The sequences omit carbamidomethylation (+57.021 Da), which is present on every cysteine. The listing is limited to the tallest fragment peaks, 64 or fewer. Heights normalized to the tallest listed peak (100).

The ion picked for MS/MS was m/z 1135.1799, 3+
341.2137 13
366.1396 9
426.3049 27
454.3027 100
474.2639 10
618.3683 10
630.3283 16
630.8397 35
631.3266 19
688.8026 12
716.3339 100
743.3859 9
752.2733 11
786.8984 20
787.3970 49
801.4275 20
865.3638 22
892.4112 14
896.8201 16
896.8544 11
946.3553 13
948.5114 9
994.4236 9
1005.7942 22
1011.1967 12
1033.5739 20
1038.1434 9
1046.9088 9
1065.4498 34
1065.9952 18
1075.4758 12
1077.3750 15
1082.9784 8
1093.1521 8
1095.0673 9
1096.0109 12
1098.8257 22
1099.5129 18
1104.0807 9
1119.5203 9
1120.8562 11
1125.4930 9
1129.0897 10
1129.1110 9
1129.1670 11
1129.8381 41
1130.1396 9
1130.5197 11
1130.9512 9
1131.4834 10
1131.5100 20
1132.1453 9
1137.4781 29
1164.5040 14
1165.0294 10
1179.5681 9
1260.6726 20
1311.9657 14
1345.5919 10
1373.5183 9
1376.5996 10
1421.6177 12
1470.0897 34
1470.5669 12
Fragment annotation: 1033.57 y9+ | 630.33 y11++ +PE | 786.90 y14++ +PSE | 716.33 b6+ | 618.37 b6-H3PO4+ | 1129.17 parent-H2O+++
Proposed peptide: IPS(+79.97)PLQPEM(+15.99)QGTPDDEPSEPEPSPSTLIYR [tentative]
Precursor neutral mass: 3402.518 Da

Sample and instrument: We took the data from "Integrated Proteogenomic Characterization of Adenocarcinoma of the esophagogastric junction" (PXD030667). Species of origin: Homo sapiens. The peptides come from proteins digested with trypsin. Mass spectrometer: autoflex.